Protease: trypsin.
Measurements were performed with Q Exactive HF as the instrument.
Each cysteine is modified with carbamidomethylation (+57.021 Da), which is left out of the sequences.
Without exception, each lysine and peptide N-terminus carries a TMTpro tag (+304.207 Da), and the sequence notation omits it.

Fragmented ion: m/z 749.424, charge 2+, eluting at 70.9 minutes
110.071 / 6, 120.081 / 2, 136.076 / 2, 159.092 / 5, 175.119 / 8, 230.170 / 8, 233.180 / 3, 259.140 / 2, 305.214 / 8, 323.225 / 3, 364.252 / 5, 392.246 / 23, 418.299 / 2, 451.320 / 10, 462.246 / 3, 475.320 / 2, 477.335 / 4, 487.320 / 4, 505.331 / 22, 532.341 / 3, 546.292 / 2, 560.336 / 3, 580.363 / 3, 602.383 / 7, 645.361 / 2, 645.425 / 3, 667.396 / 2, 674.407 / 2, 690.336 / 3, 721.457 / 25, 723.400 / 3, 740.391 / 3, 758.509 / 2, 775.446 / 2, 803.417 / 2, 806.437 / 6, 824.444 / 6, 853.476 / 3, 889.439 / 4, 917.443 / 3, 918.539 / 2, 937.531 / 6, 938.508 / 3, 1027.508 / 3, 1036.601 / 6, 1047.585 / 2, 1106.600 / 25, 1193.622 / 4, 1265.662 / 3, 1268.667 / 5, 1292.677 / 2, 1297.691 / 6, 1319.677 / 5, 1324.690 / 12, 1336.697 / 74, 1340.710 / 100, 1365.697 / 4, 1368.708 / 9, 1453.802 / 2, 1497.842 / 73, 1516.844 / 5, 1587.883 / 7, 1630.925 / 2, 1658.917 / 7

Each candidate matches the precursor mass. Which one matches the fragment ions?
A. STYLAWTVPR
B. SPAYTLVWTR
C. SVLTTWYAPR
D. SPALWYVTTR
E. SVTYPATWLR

B, i.e. SPAYTLVWTR. Compare the matched b and y ions: 3 for A, 11 for B, 3 for C, 5 for D and 3 for E.

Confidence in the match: 0.99
Interpreted peaks: 136.076 immonium Y, 159.092 immonium W, 175.119 y1, 259.140 y2-17, 305.214 whole tag, 364.252 a1, 392.246 b1, 462.246 y3, 532.341 a3, 560.336 b3, 723.400 b4, 775.446 y6, 806.437 b5-18, 824.444 b5, 937.531 b6, 938.508 y7, 1036.601 b7, 1106.600 y9, 1497.842 precursor